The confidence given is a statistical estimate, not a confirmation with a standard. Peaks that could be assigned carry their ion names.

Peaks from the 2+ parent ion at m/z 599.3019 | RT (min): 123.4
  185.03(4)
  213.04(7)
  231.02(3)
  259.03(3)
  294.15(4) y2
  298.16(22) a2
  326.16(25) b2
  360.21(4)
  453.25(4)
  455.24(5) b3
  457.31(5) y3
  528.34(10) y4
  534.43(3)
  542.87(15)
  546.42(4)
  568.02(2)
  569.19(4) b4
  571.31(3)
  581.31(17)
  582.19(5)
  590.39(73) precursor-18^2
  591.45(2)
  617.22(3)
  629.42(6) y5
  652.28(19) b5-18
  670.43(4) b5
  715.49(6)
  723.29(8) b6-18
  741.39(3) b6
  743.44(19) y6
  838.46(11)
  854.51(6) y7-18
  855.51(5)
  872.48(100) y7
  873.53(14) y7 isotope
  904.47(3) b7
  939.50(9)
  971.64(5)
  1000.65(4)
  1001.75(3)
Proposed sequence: (+26.02)-LWENTAYFK
Match confidence: 50%

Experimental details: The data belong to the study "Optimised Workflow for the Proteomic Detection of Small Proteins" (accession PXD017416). This one is from Bacillus subtilis subsp. subtilis str. 168. Protease for the digest: trypsin. Fragmentation mode: CID. Fragments were measured at unit resolution, so match them within 0.5 m/z.